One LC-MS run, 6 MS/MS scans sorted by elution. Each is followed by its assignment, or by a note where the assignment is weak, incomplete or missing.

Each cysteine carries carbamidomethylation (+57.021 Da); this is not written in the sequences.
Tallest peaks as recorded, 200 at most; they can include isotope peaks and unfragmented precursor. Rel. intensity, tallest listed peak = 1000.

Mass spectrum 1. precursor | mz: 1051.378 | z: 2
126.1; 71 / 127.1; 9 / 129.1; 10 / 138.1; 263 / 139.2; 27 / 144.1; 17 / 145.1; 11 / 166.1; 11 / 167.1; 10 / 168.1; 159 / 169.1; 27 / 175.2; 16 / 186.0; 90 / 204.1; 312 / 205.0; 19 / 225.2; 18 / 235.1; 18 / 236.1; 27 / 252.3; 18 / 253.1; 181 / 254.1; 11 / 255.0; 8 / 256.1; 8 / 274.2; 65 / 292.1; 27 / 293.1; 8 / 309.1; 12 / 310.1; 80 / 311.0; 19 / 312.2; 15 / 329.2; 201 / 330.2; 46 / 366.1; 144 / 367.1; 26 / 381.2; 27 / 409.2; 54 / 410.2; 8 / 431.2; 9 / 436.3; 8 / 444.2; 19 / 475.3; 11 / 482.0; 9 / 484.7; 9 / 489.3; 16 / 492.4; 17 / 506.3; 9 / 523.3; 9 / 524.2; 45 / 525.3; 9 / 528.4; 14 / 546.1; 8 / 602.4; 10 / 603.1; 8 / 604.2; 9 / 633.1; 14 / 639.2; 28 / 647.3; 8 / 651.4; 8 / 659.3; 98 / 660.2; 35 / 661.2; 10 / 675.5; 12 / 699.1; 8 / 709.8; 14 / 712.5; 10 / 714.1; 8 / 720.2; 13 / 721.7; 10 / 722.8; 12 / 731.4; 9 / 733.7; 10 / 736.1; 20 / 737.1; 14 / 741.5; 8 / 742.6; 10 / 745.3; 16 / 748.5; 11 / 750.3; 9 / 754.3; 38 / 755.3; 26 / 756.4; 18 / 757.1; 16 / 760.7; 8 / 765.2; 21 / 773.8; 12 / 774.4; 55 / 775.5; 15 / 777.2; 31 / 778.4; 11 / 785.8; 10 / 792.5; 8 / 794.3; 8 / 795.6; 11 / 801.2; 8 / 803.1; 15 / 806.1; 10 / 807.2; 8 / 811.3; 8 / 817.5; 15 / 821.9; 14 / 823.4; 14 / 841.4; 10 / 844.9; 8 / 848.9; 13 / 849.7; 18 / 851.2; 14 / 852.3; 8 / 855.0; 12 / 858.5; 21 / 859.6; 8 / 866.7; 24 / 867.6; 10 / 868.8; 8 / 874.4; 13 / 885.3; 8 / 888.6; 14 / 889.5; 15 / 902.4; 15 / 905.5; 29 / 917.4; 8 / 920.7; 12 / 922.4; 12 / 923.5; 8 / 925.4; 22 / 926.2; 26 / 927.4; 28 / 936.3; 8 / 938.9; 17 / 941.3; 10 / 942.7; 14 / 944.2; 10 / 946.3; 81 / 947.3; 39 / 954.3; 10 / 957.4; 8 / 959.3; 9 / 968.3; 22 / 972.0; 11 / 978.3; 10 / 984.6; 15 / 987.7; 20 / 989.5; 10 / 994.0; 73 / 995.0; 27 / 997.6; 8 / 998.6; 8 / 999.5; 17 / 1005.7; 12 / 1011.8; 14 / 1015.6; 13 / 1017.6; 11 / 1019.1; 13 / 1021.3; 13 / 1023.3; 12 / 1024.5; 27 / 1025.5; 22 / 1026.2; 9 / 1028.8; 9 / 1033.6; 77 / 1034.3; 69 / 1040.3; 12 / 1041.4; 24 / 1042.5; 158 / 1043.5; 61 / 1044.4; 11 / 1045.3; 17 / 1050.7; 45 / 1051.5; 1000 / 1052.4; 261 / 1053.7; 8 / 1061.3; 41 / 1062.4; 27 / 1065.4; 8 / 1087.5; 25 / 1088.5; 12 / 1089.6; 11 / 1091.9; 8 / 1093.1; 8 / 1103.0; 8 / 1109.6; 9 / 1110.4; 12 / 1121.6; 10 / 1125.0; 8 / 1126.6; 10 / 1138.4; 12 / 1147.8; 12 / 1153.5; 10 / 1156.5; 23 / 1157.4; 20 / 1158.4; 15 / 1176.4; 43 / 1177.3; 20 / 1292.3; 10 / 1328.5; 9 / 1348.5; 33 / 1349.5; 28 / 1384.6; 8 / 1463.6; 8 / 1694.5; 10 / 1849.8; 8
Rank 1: N[Deamidated]HGVDDDGDDDGDDGGTDGPR
Probability correct: 98%
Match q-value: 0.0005
Annotation: 175.2 [y1] | 329.2 [y3] | 444.2 [y4] | 602.4 [y6] | 659.3 [y7] | 774.4 [y8] | 889.5 [y9] | 946.3 [y10] | 1061.3 [y11] | 1176.4 [y12] | 1348.5 [y14] | 1463.6 [y15] | 994.0 [y20²⁺] | 253.1 [b2] | 310.1 [b3] | 409.2 [b4] | 524.2 [b5] | 639.2 [b6] | 754.3 [b7] | 811.3 [b8] | 926.2 [b9] | 1041.4 [b10] | 235.1 [b2-H2O] | 236.1 [b2-NH3] | 292.1 [b3-H2O] | 506.3 [b5-H2O] | 794.3 [b8-NH3] | 1023.3 [b10-H2O] | 1138.4 [b11-H2O] | 225.2 [a2] | 381.2 [a4] | 1042.5 [precursor-H2O²⁺] | 410.2 [b4+i] | 525.3 [b5+i] | 660.2 [y7+i] | 775.5 [y8+i] | 947.3 [y10+i] | 1062.4 [y11+i] | 1177.3 [y12+i] | 1349.5 [y14+i]

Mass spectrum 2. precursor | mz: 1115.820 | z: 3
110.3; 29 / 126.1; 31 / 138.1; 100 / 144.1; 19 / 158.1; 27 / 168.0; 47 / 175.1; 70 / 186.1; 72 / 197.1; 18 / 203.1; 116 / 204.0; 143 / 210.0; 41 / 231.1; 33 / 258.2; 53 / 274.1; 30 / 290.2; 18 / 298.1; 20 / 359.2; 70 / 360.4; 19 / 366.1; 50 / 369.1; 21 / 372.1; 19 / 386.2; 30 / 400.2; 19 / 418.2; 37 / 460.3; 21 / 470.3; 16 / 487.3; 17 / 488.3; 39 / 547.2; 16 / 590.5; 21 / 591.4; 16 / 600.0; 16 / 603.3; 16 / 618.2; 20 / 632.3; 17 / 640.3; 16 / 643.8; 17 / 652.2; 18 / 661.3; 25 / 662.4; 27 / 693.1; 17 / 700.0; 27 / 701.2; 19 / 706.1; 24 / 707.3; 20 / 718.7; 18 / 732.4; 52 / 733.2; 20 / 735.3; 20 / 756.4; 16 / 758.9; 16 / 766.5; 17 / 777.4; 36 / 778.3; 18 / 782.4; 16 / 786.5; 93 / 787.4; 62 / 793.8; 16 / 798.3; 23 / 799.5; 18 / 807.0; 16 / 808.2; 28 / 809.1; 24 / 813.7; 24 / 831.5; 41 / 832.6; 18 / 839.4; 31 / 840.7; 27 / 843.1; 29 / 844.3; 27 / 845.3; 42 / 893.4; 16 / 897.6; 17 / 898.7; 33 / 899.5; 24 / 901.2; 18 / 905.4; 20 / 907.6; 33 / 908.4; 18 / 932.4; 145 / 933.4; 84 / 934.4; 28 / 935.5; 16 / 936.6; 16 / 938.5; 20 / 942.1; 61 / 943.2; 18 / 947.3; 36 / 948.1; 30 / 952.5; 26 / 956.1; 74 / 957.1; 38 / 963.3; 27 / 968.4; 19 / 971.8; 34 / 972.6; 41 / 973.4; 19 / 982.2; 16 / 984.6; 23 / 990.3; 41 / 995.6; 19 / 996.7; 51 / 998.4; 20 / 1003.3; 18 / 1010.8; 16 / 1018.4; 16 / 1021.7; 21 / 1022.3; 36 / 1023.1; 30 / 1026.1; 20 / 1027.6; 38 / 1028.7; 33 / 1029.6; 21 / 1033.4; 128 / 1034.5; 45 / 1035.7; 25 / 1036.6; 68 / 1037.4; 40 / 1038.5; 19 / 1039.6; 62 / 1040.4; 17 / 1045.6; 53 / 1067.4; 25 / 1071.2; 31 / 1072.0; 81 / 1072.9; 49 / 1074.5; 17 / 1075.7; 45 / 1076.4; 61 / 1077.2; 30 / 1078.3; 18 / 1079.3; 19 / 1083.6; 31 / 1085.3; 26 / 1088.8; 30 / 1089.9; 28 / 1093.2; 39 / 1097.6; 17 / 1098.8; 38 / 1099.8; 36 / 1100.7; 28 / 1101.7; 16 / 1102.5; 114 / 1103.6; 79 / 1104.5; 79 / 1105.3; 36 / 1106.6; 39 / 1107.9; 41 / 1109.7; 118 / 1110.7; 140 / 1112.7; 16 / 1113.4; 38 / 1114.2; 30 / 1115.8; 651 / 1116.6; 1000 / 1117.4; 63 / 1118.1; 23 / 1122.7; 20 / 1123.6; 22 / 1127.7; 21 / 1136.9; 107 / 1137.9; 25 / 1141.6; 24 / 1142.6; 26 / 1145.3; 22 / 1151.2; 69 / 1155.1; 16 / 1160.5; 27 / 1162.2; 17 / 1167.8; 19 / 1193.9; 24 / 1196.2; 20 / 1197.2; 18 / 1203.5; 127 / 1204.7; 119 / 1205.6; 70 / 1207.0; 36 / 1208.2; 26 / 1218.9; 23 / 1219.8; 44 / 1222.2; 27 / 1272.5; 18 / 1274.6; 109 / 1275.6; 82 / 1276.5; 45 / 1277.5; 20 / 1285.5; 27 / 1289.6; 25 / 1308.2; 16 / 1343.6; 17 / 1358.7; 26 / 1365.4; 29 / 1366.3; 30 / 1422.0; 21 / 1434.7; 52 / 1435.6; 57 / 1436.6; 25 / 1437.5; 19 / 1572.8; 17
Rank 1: MVQEQCCHSQ[Deamidated]LEELHCATGISLANEQDR selected as M+1
Probability correct: 85%
Annotation: 175.1 [y1] | 290.2 [y2] | 418.2 [y3] | 547.2 [y4] | 661.3 [y5] | 732.4 [y6] | 845.3 [y7] | 932.4 [y8] | 1045.6 [y9] | 1102.5 [y10] | 1203.5 [y11] | 1274.6 [y12] | 1434.7 [y13] | 786.5 [y14²⁺] | 843.1 [y15²⁺] | 907.6 [y16²⁺] | 1093.2 [y19²⁺] | 1136.9 [y20²⁺] | 231.1 [b2] | 359.2 [b3] | 1160.5 [b9] | 956.1 [b15²⁺] | 1207.0 [b20²⁺] | 158.1 [y1-NH3] | 400.2 [y3-H2O] | 1272.5 [b10-NH3] | 203.1 [a2] | 1109.7 [precursor-H2O³⁺] | 733.2 [y6+i] | 933.4 [y8+i] | 1103.6 [y10+i] | 1204.7 [y11+i] | 1275.6 [y12+i] | 1435.6 [y13+i]

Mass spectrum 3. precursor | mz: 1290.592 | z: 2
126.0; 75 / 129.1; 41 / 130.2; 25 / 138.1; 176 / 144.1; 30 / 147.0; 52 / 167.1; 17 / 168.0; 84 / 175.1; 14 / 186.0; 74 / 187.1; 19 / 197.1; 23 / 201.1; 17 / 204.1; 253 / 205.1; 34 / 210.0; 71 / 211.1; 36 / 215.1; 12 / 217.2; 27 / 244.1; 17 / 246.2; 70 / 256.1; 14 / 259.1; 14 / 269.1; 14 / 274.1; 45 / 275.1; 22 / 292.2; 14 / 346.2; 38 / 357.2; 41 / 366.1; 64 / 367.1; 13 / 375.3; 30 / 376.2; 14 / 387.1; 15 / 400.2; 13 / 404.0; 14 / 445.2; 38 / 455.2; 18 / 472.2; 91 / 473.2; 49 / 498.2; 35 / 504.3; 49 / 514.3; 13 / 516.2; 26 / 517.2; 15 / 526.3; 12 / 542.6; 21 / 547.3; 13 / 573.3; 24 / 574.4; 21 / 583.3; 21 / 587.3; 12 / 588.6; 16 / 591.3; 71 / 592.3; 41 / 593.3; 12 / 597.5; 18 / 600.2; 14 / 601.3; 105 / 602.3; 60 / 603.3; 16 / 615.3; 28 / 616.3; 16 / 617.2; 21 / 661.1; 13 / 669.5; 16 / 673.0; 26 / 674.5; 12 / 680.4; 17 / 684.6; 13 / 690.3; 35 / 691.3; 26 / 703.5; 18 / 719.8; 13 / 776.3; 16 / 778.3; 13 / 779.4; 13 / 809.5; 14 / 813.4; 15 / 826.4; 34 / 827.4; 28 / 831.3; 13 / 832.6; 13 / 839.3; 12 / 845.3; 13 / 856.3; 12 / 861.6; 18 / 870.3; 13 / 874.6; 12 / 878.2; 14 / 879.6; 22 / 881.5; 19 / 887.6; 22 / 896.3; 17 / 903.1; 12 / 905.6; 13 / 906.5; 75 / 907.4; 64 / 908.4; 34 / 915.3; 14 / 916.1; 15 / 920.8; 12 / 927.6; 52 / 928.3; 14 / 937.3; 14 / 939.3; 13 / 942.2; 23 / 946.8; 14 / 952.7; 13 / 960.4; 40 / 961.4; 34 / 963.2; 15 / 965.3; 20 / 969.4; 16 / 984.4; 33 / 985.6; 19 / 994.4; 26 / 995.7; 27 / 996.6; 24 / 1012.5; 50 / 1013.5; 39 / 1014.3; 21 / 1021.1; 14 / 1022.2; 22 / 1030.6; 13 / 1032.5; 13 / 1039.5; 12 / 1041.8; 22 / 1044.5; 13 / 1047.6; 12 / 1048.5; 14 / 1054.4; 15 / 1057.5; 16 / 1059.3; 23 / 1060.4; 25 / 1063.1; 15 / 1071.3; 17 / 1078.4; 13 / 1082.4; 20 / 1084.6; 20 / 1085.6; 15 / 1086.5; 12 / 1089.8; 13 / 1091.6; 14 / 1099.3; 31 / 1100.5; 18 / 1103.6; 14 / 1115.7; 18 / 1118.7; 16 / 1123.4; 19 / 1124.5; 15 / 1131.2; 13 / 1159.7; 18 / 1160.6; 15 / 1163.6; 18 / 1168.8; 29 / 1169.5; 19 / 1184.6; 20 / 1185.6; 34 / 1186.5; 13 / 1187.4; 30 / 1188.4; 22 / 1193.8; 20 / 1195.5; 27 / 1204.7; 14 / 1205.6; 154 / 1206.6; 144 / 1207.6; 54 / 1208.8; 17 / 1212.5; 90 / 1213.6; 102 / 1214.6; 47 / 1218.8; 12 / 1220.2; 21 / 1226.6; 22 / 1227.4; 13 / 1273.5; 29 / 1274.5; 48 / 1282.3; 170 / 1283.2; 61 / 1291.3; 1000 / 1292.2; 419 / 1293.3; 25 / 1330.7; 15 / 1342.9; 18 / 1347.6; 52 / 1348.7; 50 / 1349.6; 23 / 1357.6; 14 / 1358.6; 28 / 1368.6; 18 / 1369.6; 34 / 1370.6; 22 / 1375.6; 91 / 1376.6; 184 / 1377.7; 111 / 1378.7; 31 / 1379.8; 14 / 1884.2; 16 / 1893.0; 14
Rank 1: ERADEPQWSLYPSDSQ[Deamidated]VSEEVK
Probability correct: 90%
Annotation: 147.0 [y1] | 246.2 [y2] | 375.3 [y3] | 504.3 [y4] | 591.3 [y5] | 690.3 [y6] | 906.5 [y8] | 1205.6 [y11] | 1368.6 [y12] | 942.2 [y16²⁺] | 357.2 [b3] | 472.2 [b4] | 601.3 [b5] | 826.4 [b7] | 1012.5 [b8] | 1212.5 [b10] | 1375.6 [b11] | 129.1 [y1-H2O] | 1091.6 [y10-NH3] | 269.1 [b2-NH3] | 455.2 [b4-NH3] | 583.3 [b5-H2O] | 809.5 [b7-NH3] | 994.4 [b8-H2O] | 1082.4 [b9-NH3] | 1195.5 [b10-NH3] | 1357.6 [b11-H2O] | 1358.6 [b11-NH3] | 1184.6 [a10] | 1347.6 [a11] | 1013.5 [b8+i] | 1206.6 [y11+i]

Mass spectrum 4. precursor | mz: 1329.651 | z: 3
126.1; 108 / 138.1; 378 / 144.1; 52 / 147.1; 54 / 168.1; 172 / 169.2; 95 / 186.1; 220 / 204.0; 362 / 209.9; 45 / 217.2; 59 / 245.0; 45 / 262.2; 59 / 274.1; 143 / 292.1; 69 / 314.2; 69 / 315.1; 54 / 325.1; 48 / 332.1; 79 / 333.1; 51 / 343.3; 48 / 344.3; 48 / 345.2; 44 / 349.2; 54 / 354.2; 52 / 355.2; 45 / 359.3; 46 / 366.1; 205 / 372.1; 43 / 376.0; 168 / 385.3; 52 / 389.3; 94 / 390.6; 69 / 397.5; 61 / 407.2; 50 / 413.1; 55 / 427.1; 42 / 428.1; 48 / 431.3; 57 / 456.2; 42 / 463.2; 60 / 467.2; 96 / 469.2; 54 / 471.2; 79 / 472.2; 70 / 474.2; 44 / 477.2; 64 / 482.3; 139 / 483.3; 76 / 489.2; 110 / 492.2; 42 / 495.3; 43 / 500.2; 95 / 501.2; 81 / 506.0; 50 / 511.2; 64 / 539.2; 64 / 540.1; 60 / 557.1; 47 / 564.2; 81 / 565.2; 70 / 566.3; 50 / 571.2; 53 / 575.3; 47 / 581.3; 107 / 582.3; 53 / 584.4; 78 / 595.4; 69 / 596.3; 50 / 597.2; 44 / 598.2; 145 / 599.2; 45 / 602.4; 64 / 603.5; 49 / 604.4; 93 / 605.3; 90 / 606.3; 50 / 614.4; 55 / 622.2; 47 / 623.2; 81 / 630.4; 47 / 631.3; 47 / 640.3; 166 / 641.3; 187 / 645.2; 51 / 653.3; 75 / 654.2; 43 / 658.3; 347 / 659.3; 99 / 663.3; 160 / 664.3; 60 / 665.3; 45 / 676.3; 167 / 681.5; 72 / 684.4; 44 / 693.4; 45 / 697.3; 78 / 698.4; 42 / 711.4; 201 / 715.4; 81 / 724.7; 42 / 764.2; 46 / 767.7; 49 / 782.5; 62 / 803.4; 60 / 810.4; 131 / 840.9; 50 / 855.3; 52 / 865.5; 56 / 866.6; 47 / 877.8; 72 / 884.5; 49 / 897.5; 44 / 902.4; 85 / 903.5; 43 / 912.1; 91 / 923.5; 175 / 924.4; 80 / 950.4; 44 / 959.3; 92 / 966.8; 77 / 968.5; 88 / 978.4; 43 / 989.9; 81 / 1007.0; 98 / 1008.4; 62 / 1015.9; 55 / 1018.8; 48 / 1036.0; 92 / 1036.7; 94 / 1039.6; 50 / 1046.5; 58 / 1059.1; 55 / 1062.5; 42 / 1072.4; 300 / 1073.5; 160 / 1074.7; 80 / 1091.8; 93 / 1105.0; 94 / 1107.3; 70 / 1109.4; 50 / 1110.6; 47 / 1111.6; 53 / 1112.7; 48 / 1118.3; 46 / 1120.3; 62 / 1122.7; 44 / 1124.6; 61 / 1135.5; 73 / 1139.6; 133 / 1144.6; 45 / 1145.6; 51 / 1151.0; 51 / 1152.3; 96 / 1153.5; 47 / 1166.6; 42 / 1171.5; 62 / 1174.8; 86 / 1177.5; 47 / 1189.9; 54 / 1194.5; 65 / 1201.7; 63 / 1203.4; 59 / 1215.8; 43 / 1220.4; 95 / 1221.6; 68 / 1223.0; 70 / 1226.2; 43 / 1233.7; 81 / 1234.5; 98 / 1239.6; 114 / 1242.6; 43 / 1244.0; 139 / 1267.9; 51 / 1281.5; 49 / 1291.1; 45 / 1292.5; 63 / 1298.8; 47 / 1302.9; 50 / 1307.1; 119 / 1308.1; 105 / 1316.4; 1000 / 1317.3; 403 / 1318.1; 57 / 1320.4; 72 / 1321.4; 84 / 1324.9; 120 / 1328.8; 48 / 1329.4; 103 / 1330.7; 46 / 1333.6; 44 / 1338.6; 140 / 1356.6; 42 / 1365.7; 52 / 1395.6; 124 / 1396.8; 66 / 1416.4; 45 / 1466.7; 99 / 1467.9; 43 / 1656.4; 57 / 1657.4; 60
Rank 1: SSGTGQGTPFSYSVPGQAN[Deamidated]EIVLLEAGHEPMELLINDK
Probability correct: 55%
Competing matches: SSGTGQGTPFSYSVPGQ[Deamidated]ANEIVLLEAGHEPMELLINDK, probability 15%
Annotation, assuming the first: 376.0 [y3] | 489.2 [y4] | 602.4 [y5] | 715.4 [y6] | 1072.4 [y9] | 1338.6 [y11] | 1395.6 [y12] | 1466.7 [y13] | 1139.6 [y20²⁺] | 1316.4 [y24²⁺] | 676.3 [b8] | 1356.6 [b14] | 1324.9 [b27²⁺] | 471.2 [y4-H2O] | 697.3 [y6-H2O] | 1307.1 [y24-H2O²⁺] | 372.1 [b5-H2O] | 500.2 [b6-H2O] | 557.1 [b7-H2O] | 658.3 [b8-H2O] | 968.5 [b20-H2O²⁺] | 204.0 [a3] | 902.4 [b10-H2O or y16-H2O²⁺] | 659.3 [b8-H2O+i] | 1073.5 [y9+i] | 1396.8 [y12+i] | 1467.9 [y13+i]

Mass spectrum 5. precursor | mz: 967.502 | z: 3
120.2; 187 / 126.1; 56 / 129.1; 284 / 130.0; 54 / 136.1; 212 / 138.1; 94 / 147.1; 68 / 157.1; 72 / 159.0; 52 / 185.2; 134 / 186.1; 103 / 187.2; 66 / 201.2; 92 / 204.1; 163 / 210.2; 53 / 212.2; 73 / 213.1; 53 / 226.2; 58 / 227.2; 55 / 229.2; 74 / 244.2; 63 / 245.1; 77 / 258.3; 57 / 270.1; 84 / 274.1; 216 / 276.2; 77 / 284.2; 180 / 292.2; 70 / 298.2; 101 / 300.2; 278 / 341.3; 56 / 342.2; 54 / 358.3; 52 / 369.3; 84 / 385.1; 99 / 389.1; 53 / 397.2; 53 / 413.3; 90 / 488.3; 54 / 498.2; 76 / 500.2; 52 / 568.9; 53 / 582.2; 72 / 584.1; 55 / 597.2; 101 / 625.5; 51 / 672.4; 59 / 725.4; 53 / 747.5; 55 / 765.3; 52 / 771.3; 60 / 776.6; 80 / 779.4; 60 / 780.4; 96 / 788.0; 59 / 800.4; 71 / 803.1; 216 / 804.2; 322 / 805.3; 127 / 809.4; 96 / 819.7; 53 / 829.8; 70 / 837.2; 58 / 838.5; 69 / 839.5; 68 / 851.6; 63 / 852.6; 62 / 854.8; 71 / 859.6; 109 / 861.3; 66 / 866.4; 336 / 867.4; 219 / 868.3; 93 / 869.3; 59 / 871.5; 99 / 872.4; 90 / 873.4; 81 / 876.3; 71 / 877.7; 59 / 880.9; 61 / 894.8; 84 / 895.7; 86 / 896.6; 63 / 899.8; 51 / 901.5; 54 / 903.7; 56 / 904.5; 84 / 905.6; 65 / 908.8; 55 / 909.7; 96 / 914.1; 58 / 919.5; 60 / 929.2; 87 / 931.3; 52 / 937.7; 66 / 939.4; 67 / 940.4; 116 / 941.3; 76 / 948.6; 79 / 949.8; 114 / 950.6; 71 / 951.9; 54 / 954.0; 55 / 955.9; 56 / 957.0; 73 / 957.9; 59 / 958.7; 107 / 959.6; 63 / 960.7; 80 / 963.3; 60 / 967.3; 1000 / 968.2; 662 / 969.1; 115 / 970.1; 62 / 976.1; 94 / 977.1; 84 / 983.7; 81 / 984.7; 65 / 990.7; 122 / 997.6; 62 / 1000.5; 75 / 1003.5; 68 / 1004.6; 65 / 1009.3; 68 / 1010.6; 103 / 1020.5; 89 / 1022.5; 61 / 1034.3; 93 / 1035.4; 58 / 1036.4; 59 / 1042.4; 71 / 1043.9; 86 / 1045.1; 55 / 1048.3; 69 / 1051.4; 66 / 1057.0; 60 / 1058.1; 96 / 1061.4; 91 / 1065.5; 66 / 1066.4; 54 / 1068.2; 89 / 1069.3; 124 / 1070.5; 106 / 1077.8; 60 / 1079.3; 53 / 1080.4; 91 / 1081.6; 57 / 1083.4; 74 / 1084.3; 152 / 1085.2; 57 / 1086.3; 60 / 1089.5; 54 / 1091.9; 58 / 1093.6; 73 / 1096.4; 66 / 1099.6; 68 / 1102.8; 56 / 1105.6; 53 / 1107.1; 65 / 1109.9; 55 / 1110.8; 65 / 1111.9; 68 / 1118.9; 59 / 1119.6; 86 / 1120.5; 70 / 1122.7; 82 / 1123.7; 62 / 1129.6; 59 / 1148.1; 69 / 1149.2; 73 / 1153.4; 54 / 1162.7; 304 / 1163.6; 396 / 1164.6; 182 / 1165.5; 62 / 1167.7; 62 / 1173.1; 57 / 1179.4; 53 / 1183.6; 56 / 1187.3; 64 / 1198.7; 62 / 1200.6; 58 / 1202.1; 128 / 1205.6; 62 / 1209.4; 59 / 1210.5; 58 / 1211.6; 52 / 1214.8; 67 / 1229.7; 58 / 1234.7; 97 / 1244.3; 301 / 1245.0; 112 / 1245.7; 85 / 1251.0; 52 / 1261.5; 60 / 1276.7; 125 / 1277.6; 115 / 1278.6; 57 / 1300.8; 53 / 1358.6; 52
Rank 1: ALDIYSAVDDASHEKELIEALQEVLK selected as M+1
Probability correct: 99%
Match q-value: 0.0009
Annotation: 147.1 [y1] | 488.3 [y4] | 800.4 [y7] | 1034.3 [y18²⁺] | 1162.7 [y21²⁺] | 1244.3 [y22²⁺] | 1300.8 [y23²⁺] | 185.2 [b2] | 300.2 [b3] | 413.3 [b4] | 1086.3 [b20²⁺] | 129.1 [y1-H2O] | 136.1 [Imm-Y]

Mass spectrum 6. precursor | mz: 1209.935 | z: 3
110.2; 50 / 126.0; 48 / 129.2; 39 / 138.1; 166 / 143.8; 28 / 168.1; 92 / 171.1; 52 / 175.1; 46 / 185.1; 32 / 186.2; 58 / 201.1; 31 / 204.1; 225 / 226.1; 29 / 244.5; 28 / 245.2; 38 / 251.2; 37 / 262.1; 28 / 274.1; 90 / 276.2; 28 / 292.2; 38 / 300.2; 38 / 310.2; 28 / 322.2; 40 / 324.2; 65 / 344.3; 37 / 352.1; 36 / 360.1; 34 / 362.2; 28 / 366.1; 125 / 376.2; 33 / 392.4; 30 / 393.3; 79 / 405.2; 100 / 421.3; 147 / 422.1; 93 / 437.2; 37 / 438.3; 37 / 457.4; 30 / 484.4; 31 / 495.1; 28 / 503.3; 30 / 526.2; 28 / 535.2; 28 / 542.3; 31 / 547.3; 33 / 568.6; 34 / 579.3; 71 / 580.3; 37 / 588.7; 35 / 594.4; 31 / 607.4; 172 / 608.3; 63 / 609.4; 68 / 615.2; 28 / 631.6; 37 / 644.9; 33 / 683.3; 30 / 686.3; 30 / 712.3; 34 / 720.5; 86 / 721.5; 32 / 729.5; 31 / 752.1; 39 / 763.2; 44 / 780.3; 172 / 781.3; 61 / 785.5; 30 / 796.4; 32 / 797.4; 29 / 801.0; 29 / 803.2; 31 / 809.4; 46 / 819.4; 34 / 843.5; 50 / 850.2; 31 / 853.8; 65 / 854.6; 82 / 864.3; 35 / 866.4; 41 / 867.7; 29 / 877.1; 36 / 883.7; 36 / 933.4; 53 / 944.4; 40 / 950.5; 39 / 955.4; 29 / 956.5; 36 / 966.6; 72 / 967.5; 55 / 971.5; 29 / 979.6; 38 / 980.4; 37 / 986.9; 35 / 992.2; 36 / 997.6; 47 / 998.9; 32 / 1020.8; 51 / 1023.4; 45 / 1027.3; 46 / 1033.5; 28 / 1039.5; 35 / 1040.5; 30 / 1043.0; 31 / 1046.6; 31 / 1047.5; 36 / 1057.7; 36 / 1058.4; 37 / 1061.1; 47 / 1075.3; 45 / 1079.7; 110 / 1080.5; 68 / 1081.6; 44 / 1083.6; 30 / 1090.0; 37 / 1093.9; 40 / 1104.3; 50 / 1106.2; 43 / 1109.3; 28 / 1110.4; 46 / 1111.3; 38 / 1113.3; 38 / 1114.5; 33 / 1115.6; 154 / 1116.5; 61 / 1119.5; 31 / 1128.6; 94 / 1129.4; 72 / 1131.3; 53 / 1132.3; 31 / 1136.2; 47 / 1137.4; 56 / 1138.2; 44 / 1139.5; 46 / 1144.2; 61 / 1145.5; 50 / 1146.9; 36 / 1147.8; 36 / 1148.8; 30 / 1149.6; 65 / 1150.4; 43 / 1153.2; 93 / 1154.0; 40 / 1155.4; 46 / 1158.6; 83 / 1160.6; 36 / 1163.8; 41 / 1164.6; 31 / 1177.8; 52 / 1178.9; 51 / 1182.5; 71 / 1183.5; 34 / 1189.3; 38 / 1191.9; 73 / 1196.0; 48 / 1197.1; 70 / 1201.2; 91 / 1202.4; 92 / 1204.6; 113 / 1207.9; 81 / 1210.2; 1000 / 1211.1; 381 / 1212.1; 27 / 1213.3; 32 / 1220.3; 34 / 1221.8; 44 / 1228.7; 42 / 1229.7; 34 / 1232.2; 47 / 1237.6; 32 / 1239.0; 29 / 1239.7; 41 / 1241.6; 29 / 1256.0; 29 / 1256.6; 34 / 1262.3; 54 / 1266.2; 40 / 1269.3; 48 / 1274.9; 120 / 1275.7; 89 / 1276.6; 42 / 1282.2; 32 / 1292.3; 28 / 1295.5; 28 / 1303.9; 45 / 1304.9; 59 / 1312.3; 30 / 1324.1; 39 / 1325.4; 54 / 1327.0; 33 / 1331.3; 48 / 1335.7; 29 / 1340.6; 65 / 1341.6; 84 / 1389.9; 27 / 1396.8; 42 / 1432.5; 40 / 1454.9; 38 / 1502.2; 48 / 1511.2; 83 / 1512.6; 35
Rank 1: AVIHWIMDIPFVLSAN[Deamidated]LHGGDLVANYPYDETR
Probability correct: 50%
Competing matches: AVIHWIMDIPFVLSANLHGGDLVAN[Deamidated]YPYDETR, probability 15%
Annotation, assuming the first: 175.1 [y1] | 276.2 [y2] | 405.2 [y3] | 683.3 [y5] | 780.3 [y6] | 1128.6 [y9] | 1153.2 [y21²⁺] | 1454.9 [y26²⁺] | 1511.2 [y27²⁺] | 1115.6 [y29³⁺] | 171.1 [b2] | 421.3 [b4] | 607.4 [b5] | 720.5 [b6] | 966.6 [b8] | 1079.7 [b9] | 1201.2 [b22²⁺] | 1039.5 [y8-H2O] | 110.2 [Imm-H] | 608.3 [b5+i] | 721.5 [b6+i] | 781.3 [y6+i] | 967.5 [b8+i] | 1080.5 [b9+i] | 1129.4 [y9+i]

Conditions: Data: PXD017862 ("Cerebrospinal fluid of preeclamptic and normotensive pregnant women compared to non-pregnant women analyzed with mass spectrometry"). Sampled organism(s): Homo sapiens. The proteins had been digested by trypsin. Data were collected with HCD fragmentation on Orbitrap Fusion Lumos. Fragment masses are of low resolution, good to about 0.5 m/z.